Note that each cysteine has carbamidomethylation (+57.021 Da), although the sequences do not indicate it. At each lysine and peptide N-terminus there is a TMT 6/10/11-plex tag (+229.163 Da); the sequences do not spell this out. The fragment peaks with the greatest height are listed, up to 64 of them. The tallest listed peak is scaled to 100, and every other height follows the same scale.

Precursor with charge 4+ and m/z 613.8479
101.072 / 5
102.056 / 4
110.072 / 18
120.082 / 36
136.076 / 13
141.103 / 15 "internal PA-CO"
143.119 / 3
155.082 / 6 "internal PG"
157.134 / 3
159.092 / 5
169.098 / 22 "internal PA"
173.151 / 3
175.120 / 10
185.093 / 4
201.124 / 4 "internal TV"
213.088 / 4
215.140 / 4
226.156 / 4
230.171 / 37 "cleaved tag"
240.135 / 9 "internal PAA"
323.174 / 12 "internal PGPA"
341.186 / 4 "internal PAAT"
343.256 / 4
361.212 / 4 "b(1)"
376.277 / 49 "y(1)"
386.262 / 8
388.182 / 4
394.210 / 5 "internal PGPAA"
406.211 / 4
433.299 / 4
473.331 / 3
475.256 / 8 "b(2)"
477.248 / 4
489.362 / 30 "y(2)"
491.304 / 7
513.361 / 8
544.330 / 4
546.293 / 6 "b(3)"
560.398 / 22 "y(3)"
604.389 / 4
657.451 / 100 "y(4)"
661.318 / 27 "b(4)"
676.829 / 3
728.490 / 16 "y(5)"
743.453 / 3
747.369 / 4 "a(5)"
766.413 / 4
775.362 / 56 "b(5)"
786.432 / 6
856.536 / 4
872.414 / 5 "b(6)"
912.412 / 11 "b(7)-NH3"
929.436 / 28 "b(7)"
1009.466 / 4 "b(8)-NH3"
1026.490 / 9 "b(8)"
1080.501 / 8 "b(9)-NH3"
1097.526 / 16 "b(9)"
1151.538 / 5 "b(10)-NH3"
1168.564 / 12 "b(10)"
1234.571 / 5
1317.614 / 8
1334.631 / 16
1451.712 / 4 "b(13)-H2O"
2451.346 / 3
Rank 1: MNADNPGPAATTVAAIAPALK
Reliability: very strong, 99%
Alternatives: none found
Modified residues: only the fixed ones
Monoisotopic mass: 2451.3561 Da
Backbone bonds with an ion: 15 of 20
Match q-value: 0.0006
Observed mass: 2451.362 Da
Order not shown by the fragments: T11-I16

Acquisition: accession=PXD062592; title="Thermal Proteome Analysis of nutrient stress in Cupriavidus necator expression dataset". Material from Cupriavidus necator H16 was analysed. Recorded for this sample: strain: H16; material: cells. Proteolysis was carried out with trypsin. The data come from Q Exactive. These are deconvoluted peaks, so an ion of higher charge, the precursor included, can appear at its 1+ m/z.